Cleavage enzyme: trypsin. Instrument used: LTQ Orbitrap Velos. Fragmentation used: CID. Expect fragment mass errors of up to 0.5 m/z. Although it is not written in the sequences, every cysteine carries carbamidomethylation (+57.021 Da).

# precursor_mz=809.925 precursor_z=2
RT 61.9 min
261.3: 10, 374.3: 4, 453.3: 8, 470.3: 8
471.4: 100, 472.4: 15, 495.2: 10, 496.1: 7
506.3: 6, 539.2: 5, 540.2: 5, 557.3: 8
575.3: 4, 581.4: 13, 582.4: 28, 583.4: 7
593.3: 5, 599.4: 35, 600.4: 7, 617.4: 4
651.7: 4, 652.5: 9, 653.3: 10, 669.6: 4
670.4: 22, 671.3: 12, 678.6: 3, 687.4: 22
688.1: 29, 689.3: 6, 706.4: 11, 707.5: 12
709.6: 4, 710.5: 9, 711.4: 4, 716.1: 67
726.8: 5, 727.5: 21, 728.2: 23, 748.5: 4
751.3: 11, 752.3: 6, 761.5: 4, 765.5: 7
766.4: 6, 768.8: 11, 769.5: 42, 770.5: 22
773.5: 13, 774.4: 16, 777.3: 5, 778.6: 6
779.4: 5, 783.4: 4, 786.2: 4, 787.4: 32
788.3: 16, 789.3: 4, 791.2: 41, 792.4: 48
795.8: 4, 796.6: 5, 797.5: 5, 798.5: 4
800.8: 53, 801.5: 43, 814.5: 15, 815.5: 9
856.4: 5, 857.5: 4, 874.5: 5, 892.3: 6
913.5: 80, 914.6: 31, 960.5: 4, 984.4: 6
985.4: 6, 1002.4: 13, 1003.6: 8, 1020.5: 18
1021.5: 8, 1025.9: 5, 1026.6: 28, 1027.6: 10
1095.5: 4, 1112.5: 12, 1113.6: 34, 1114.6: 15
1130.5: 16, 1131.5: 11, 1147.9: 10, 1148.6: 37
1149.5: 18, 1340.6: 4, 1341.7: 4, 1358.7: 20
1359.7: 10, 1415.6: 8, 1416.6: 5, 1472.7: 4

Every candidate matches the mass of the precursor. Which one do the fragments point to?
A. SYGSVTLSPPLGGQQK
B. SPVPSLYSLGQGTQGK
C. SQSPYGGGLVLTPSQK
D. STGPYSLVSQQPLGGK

Option D. Matched b and y ions: 5 for A, 5 for B, 3 for C and 22 for D.

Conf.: 0.99
Labelled peaks: 261.3 y3 +GGK, 374.3 y4 +L, 471.4 y5 +P, 599.4 y6 +Q, 727.5 y7 +Q, 814.5 y8 +S, 913.5 y9 +V, 1026.6 y10 +L, 1113.6 y11 +S, 557.3 y11^2, 687.4 y13^2 +PY, 716.1 y14^2 +G, 506.3 b5, 593.3 b6 +S, 706.4 b7 +L, 892.3 b9 +VS, 1020.5 b10 +Q, 1148.6 b11 +Q, 1358.7 b13 +PL, 1415.6 b14 +G, 1472.7 b15 +G, 453.3 y5-18, 581.4 y6-18, 582.4 y6-17, 710.5 y7-17, 797.5 y8-17, 1095.5 y11-18, 575.3 b6-18, 787.4 b8-18, 874.5 b9-18, 1002.4 b10-18, 1130.5 b11-18, 1340.6 b13-18, 800.8 p-18^2, 472.4 y5+i, 583.4 y6-17+i, 600.4 y6+i, 711.4 y7-17+i, 788.3 b8-18+i, 798.5 y8-17+i, 815.5 y8+i, 914.6 y9+i, 1021.5 b10+i, 1027.6 y10+i, 1114.6 y11+i, 1149.5 b11+i, 1359.7 b13+i, 1416.6 b14+i